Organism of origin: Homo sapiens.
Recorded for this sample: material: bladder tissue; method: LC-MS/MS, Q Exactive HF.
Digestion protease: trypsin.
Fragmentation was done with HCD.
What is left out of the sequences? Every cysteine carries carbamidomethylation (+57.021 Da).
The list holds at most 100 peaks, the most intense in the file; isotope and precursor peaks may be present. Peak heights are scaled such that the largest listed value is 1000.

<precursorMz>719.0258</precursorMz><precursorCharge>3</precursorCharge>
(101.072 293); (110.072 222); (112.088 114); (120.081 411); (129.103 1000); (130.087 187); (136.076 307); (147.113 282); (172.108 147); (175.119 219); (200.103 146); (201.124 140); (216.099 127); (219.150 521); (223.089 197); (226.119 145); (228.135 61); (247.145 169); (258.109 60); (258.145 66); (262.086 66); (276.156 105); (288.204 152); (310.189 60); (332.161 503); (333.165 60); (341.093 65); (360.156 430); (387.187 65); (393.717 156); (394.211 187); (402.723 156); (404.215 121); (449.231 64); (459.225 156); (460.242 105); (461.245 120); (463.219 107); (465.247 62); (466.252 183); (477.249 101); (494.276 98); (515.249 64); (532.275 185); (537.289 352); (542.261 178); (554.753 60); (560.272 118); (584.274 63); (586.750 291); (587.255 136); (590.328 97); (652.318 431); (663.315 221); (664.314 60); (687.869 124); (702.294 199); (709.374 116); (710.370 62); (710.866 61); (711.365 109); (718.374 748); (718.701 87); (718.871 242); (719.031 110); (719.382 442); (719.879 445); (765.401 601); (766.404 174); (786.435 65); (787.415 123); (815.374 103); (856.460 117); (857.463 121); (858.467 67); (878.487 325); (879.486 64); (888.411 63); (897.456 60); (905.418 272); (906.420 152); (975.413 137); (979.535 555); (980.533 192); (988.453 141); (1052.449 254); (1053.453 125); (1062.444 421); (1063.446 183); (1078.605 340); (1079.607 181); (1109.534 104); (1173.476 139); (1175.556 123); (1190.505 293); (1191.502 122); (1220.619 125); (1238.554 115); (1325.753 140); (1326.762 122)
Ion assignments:
147.113	y1 +K
276.156	y2 +E
404.215	y3 +Q
532.275	y4 +Q
663.315	y5 +M
332.161	y5²⁺
905.418	y7 +NQ
1052.449	y8 +M(ox)
1238.554	y10 +SV
200.103	b2 +QA
402.723	b8²⁺
129.103	y1-H2O
130.087	y1-NH3
258.145	y2-H2O
387.187	y3-NH3
515.249	y4-NH3
988.453	y8-CH4SO
310.189	b3-H2O
465.247	b5-NH3
786.435	b8-H2O
787.415	b8-NH3
393.717	b8-H2O²⁺
394.211	b8-NH3²⁺
101.072	a1
172.108	a2
719.031	parent³⁺
477.249	internal PGPPQ
590.328	internal PGPPQL
664.314	y5 iso1
906.420	y7 iso1
1053.453	y8 iso1
First choice: QAKPGPPQLSVM(ox)NQMQQEK
Match confidence: 0.99
Next best: nothing close
Theoretical neutral mass: 2154.0562 Da
Explained intensity: 30%
Bonds covered: 10 of 18
Organism: Homo sapiens
Neutral mass: 2154.056 Da
Residues whose order the peaks leave open: Q1-A2, K3-Q8, S10-V11, N13-Q14